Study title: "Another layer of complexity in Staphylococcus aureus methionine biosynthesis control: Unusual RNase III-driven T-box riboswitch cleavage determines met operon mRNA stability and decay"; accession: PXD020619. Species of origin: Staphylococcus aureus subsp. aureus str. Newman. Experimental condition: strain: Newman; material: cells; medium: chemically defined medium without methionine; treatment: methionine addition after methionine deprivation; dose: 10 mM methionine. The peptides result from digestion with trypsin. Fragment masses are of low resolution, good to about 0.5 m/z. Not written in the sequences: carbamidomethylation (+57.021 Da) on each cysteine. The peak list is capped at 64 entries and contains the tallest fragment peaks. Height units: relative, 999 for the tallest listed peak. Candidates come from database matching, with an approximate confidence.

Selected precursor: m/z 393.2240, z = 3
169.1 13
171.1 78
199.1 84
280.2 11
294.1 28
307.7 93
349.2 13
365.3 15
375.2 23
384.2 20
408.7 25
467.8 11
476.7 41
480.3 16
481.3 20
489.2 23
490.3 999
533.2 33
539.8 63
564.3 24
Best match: VVYSDPTLKR [very strong, 99%]
Elemental formula: C53H88N14O16
Calculated mass: 1176.6503 Da
Error: -0.1 ppm
Share of listed intensity explained: 85%
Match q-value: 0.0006
Taxon: Staphylococcus aureus
Stretches of unproven order: S4-D5, P6-R10
Fragment matches:
169.1 13 n/a
171.1 78 a2
199.1 84 b2
280.2 11 n/a
294.1 28 n/a
307.7 93 y5++
349.2 13 n/a
365.3 15 n/a
375.2 23 n/a
384.2 20 n/a
408.7 25 y7++
467.8 11 n/a
476.7 41 n/a
480.3 16 n/a
481.3 20 y8-H2O++
489.2 23 n/a
490.3 999 y8++
533.2 33 n/a
539.8 63 y9++
564.3 24 b5